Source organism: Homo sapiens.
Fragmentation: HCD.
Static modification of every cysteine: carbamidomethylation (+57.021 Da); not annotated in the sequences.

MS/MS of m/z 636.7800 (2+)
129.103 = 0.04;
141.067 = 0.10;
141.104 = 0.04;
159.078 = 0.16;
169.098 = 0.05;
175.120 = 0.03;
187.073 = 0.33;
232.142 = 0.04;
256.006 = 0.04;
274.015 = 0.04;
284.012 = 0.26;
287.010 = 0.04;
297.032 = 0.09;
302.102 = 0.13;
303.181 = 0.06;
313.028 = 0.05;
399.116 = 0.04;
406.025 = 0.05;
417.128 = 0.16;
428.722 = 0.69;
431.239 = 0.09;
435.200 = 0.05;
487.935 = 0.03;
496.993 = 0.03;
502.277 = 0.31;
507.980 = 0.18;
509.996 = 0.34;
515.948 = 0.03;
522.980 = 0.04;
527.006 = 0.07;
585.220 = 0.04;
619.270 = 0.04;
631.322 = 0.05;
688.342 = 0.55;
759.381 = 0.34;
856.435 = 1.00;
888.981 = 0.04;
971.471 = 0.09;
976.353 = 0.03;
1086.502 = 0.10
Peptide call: GEDDPAGEAQAGR
Match probability: 99%
Mods: none
Calculated mass: 1271.5378 Da
Precursor mass error: +6.0 ppm
Matched intensity: 73%
Bonds covered: 11 of 12
Protein match: RCC1 domain-containing protein 1 (RCCD1, A6NED2)
Observed mass: 1271.545 Da
Peak annotations:
- 856.44: y9
- 428.72: y9++
- 688.34: y7
- 759.38: y8
- 187.07: b2
- 502.28: y5
- 159.08: a2
- 417.13: b4
- 302.10: b3
- 1086.50: y11
- 971.47: y10
- 431.24: y4
- 303.18: y3
- 169.10: internal PA
- 631.32: y6
- 399.12: b4-H2O
- 232.14: y2
- 141.10: internal PA-CO
- 585.22: b6
- 175.12: y1